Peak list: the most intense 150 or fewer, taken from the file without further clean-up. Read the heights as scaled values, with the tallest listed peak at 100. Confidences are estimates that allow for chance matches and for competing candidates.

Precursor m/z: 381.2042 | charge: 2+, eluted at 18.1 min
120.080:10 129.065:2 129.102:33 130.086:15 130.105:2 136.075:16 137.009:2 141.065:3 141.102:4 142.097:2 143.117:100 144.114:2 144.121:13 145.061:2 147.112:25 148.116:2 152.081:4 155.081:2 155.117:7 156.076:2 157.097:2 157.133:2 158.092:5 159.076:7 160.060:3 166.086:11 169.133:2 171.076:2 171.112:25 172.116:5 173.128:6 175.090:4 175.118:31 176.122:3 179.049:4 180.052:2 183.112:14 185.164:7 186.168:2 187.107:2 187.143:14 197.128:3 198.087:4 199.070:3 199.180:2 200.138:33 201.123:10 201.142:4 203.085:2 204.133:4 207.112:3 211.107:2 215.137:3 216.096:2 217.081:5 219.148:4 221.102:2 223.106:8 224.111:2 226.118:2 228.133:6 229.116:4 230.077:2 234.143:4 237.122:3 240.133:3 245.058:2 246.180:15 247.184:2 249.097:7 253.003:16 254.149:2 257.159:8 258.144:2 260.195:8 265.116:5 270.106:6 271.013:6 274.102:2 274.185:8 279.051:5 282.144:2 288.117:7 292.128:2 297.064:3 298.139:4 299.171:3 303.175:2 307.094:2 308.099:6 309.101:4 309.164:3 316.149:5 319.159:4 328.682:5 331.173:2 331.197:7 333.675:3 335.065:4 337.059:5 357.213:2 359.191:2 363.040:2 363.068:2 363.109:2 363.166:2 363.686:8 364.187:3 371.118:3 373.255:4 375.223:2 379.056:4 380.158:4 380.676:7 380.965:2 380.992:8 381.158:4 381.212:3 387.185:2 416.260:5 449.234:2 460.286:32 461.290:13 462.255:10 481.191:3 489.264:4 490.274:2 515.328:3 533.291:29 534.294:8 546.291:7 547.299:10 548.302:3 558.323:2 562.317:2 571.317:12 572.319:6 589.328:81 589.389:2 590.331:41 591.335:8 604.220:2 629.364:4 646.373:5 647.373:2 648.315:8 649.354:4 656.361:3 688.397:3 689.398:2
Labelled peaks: y1-H2O (129.102), y1-NH3 (130.086), y1-H2O M+1 (130.105), y1 (147.112), y1 M+1 (148.116), a2 (201.123), b2-H2O (211.107), b2 (229.116), y2 (246.180), y2 M+1 (247.184), y5-H2O²⁺ (258.144), b3-H2O (282.144), y3-H2O (357.213), a4 (359.191), y3 (375.223), b4 (387.185), y4 (462.255), y5 (533.291), y5 M+1 (534.294), y6 (646.373), y6 M+1 (647.373)
Peptide call: DLASEVK
Reliability: fairly confident
Modified residues: none | Formula: C32H56N8O13 | Cleavages seen: 6 of 6 | Species: Mus musculus | Observed mass: 760.394 Da | Stretches of unproven order: none

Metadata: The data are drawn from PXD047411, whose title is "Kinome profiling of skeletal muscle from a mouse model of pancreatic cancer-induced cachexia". Derived from Mus musculus. Experimental condition: strain: C57BL/6J; material: quadriceps muscle; extract: multiplexed kinase inhibitor bead enrichment. Protease: trypsin. The instrument was Q Exactive HF, and the fragmentation method was HCD.